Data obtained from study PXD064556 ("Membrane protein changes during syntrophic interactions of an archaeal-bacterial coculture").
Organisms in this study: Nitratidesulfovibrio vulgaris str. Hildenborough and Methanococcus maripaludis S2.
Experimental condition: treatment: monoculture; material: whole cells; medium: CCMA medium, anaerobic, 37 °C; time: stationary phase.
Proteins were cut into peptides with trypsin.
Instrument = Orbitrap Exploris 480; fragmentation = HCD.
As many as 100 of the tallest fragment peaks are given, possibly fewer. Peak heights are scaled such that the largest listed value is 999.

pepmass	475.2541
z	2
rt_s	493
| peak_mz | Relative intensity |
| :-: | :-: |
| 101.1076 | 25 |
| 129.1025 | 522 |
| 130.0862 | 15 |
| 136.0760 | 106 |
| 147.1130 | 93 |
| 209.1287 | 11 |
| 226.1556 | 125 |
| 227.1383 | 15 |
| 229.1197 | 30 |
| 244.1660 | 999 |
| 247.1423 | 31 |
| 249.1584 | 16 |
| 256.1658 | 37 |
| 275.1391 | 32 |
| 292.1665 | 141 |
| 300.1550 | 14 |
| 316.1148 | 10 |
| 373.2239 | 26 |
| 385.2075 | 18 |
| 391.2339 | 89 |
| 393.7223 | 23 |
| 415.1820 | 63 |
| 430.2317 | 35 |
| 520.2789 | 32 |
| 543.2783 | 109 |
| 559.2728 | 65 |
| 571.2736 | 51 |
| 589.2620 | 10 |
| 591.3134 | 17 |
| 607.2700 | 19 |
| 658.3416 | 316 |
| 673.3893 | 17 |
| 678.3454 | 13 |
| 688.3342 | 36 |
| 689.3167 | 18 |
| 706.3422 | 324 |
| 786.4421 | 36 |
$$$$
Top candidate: YKVEADPK
Reliability: very high
Not ruled out: -
Elemental formula: C43H68N10O14 | Precursor mass error: +2.1 ppm | Explained intensity: 91% | Bond coverage: 7 of 7 | Precursor neutral mass: 948.494 Da | Residues the ladder does not order: none
Annotated peaks:
244.1660,y2
129.1025,y1-H2O
706.3422,b6
658.3416,y6
292.1665,b2
226.1556,y2-H2O
136.0760,Imm-Y
147.1130,y1
391.2339,b3
559.2728,y5
415.1820,int(VEAD)
688.3342,b6-H2O
786.4421,y7
430.2317,y4
275.1391,b2-NH3
520.2789,b4
229.1197,int(VE)
373.2239,b3-H2O
101.1076,Imm-K
393.7223,y7 2+
385.2075,y7-NH3 2+
689.3167,b6-NH3
591.3134,b5
130.0862,y1-NH3
227.1383,y2-NH3
300.1550,int(VEA)
678.3454,a6
316.1148,int(EAD)